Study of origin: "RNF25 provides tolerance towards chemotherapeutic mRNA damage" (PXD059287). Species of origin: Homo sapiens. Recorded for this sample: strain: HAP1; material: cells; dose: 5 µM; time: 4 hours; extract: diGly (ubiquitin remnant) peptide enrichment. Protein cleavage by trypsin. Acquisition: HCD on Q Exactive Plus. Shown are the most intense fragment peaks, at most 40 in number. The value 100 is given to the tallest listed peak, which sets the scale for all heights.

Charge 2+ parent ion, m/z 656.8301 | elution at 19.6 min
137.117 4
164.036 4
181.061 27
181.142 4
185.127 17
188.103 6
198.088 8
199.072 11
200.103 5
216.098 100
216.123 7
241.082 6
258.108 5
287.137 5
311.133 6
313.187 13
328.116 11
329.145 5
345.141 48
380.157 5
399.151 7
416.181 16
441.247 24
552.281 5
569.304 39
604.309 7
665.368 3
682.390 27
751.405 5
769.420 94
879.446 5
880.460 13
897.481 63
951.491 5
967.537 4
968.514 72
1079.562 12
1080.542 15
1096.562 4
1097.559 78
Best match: SQEAQSLQQQR[+10.0083]
Confidence: 99%
Modifications: a heavy SILAC label on R11 | Elemental formula: C45[13C]6H87N15[15N]4O21 | Precursor mass error: +3.8 ppm | Intensity explained: 92% | Protein match: Golgin subfamily A member 2 (GOLGA2, Q08379) | Protein positions: 602-612 | Organism: Homo sapiens | Measured neutral mass: 1311.646 Da
Marked peaks: y1 +R[+10.0083] (185.127), y2 +Q (313.187), y3 +Q (441.247), y4 +Q (569.304), y5 +L (682.390), y6 +S (769.420), y7 +Q (897.481), y8 +A (968.514), y9 +E (1097.559), b2 +SQ (216.098), b3 +E (345.141), b4 +A (416.181), y4-NH3 (552.281), y5-NH3 (665.368), y6-H2O (751.405), y7-NH3 (880.460), y8-NH3 (951.491), y9-H2O (1079.562), y9-NH3 (1080.542), y10-H2O++ (604.309), b2-H2O (198.088), b2-NH3 (199.072), b3-NH3 (328.116), b4-NH3 (399.151), a2 (188.103), int. AQ (200.103), int. QE (258.108), int. AQS (287.137), int. QEA-H2O (311.133), int. QEA (329.145)